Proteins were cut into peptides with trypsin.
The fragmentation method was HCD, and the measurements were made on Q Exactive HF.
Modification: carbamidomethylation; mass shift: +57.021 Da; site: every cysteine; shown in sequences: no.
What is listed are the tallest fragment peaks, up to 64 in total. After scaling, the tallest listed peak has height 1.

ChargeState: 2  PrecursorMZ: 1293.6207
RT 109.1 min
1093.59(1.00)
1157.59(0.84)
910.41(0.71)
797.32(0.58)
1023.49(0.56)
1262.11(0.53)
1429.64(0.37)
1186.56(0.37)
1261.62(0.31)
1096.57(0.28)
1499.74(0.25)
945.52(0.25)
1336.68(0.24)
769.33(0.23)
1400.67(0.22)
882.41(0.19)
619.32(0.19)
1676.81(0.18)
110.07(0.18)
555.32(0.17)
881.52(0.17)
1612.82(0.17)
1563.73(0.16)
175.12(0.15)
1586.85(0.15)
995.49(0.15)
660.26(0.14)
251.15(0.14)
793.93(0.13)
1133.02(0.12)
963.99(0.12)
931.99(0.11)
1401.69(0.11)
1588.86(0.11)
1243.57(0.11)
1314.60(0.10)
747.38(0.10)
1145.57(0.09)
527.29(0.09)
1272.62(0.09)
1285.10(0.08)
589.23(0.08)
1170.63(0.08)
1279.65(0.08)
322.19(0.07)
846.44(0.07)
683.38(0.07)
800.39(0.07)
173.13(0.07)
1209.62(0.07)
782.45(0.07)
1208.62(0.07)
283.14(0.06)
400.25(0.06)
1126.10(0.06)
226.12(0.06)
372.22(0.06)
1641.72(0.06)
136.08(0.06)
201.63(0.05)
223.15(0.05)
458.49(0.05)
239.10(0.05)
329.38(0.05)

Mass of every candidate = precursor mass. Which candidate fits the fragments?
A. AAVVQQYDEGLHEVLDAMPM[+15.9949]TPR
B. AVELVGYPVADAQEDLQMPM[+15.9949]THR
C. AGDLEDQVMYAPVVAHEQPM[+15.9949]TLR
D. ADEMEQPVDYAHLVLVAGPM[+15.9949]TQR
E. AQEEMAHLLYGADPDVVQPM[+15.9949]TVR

Result: E, AQEEMAHLLYGADPDVVQPM[+15.9949]TVR. Ion matches (b and y): 1 for A, 1 for B, 1 for C, 1 for D and 21 for E.

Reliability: 99%
Peak annotations:
| m/z | ion |
|---|---|
| 1093.59 | y(10)-CH4SO |
| 1157.59 | y(10) |
| 910.41 | b(8) |
| 797.32 | b(7) |
| 1023.49 | b(9) |
| 1262.11 | p-CH4SO++ M+1 |
| 1429.64 | b(13) |
| 1186.56 | b(10) |
| 1261.62 | p-CH4SO++ |
| 1499.74 | y(14)-CH4SO |
| 945.52 | y(8) |
| 1336.68 | y(13)-CH4SO |
| 1400.67 | y(13) |
| 882.41 | a(8) |
| 619.32 | y(5) |
| 1676.81 | y(15) |
| 110.07 | immonium H |
| 555.32 | y(5)-CH4SO |
| 881.52 | y(8)-CH4SO |
| 1612.82 | y(15)-CH4SO |
| 1563.73 | y(14) |
| 175.12 | y(1) |
| 995.49 | a(9) |
| 660.26 | b(6) |
| 251.15 | internal HL |
| 963.99 | y(17)++ |
| 931.99 | y(17)-CH4SO++ |
| 1243.57 | b(11) |
| 1314.60 | b(12) |
| 747.38 | y(6) |
| 527.29 | internal HLLY |
| 1272.62 | y(11) |
| 1285.10 | p-NH3++ |
| 589.23 | b(5) |
| 322.19 | internal AHL |
| 846.44 | y(7) |
| 683.38 | y(6)-CH4SO |
| 1209.62 | y(11)-CH4SO M+1 |
| 782.45 | y(7)-CH4SO |
| 1208.62 | y(11)-CH4SO |
| 226.12 | internal QP |
| 1641.72 | b(15) |
| 136.08 | immonium Y |
| 223.15 | internal HL-CO |